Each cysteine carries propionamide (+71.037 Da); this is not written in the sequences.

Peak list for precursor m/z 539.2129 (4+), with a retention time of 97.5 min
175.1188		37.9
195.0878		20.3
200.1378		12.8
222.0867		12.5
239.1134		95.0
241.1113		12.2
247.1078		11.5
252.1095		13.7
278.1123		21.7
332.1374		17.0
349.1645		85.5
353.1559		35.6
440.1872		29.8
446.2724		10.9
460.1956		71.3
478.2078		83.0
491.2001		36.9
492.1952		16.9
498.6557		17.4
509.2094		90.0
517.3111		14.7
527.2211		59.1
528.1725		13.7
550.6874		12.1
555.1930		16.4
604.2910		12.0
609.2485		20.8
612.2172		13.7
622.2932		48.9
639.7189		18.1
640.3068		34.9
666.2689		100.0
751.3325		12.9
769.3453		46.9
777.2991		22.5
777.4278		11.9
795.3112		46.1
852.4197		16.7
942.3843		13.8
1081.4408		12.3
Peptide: unknown
Precursor neutral mass: 2152.822 Da

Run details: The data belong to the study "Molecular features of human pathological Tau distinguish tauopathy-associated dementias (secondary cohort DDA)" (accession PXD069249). The biological material was derived from Homo sapiens. Sample details: material: brain tissue, Brodmann area 39; extract: sarkosyl-insoluble fraction; clinical group: corticobasal degeneration. enzyme=trypsin. The mass spectrometer used was Q Exactive HF, with HCD as the fragmentation method.